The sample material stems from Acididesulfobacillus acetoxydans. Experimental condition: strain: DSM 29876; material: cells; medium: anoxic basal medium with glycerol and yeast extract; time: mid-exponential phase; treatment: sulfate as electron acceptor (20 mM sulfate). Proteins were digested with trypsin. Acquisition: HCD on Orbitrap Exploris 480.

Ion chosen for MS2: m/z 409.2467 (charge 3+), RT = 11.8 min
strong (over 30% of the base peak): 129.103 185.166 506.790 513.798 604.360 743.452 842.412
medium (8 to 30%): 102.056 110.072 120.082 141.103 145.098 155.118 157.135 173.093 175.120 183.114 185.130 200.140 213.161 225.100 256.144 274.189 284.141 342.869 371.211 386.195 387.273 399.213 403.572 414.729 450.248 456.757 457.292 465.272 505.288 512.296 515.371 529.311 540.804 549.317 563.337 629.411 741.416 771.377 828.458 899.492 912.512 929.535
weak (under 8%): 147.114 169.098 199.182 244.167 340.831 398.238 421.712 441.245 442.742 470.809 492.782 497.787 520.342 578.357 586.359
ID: KAPWNNKLVR
ID confidence: 0.99
Also possible: none
Modifications: none; Chemical formula: C56H92N18O13; Calculated monoisotopic mass: 1224.7091 Da; Precursor mass error: +7.4 ppm; Matched intensity: 31%; Bonds covered: 9 of 9; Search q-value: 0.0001; From protein: Heme-binding protein A (DEACI_2838, A0A8S0Y3K4); Position in protein: 324-333; Taxon: Acididesulfobacillus acetoxydans
Peak assignments:
y1	175.120
b2-NH3	183.114
b2	200.140
y2	274.189
y8+++	342.869
y3	387.273
p-NH3+++	403.572
y7-NH3++	456.757
y7++	465.272
y8-NH3++	505.288
y8++	513.798
y4	515.371
y9-NH3++	540.804
y9++	549.317
y5	629.411
y6	743.452
y7-NH3	912.512
y7	929.535
Likely also present: VILASHFGRPK [z=3] - y1 147.114, b2 213.161, y2 244.167, y4 457.292, y5 604.360, y6 741.416, y8 899.492